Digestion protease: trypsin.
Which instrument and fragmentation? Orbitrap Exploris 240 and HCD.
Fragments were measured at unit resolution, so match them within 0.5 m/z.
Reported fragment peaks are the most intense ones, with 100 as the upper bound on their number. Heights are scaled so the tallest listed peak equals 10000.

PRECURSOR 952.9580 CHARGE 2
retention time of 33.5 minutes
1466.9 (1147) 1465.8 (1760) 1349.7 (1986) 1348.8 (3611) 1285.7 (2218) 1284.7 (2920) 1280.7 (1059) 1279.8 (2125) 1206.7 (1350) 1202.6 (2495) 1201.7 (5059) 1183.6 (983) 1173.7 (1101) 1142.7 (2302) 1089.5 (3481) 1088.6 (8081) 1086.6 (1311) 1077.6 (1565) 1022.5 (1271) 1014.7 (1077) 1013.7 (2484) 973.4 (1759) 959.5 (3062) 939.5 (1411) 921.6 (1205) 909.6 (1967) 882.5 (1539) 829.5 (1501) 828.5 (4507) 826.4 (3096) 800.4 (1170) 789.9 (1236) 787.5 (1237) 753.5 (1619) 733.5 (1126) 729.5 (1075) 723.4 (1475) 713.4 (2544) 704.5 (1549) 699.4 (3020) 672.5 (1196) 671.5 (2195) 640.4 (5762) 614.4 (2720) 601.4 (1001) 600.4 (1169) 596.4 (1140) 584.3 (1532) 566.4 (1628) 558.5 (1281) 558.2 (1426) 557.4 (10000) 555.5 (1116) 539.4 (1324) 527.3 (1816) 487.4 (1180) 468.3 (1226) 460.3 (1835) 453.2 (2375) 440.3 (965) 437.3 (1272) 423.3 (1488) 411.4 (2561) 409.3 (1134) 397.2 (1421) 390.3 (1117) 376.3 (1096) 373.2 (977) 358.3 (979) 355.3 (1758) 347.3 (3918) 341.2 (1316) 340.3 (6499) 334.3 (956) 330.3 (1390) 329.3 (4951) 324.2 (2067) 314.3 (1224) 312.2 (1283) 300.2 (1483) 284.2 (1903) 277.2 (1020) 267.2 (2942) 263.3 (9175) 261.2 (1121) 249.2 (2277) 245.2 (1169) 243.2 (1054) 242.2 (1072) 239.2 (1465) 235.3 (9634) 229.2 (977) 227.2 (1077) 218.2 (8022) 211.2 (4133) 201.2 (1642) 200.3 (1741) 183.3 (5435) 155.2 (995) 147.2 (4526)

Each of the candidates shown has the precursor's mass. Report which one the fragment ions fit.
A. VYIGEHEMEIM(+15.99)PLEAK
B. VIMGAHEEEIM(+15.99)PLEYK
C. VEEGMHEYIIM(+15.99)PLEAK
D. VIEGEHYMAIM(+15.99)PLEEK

The answer is A, VYIGEHEMEIM(+15.99)PLEAK.

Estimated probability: 99%
Annotation:
147.2: y1
218.2: y2
347.3: y3
460.3: y4
557.4: y5
704.5: y6
1077.6: y9
1206.7: y10
263.3: b2
376.3: b3
699.4: b6
828.5: b7
959.5: b8
1088.6: b9
1201.7: b10
1348.8: b11
200.3: y2-H2O
329.3: y3-H2O
245.2: b2-H2O
358.3: b3-H2O
1183.6: b10-H2O
235.3: a2
671.5: a6
539.4: y5-H2O or y9++
829.5: b7 iso1
1089.5: b9 iso1
1202.6: b10 iso1
1349.7: b11 iso1